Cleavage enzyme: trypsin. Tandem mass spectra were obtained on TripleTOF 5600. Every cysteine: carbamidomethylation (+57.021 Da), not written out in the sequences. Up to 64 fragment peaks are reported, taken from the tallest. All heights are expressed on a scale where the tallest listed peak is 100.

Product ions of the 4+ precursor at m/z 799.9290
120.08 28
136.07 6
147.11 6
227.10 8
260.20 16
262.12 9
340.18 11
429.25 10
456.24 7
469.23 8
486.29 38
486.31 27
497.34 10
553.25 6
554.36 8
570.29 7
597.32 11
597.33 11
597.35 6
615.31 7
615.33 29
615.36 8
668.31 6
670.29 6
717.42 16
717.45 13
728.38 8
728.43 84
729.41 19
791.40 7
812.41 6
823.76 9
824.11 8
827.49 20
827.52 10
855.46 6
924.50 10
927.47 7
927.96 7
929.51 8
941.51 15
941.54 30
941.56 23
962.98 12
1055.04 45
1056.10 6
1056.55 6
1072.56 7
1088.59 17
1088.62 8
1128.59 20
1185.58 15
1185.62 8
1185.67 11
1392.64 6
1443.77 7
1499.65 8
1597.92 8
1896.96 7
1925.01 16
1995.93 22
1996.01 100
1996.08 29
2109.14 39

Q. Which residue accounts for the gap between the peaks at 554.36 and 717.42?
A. The gap equals 163.06 and corresponds to tyrosine (Y), which has a residue mass of 163.06.

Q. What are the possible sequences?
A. KAAIIGYPDASVWAHSEGAALFNVIEPELK (very strong)

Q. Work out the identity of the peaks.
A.
  1996.01 b20
  728.43 y6
  1055.04 b21++
  486.29 y4
  941.54 y8
  615.33 y5
  120.08 immonium F
  827.49 y7
  1128.59 b22++
  1088.59 y9
  717.42 b7
  260.20 y2
  1185.58 b23++
  962.98 b19++
  597.32 y5-H2O
  924.50 y8-NH3
  497.34 b5
  262.12 int FN
  823.76 b24+++
  929.51 b9
  554.36 b6
  456.24 int NVIE
  927.47 b18++
  1443.77 b14
  147.11 y1
  136.07 immonium Y

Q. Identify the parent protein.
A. Profilin (A0AAF5CV70), residues 53 to 82 (other genes whose proteins hold it: 1).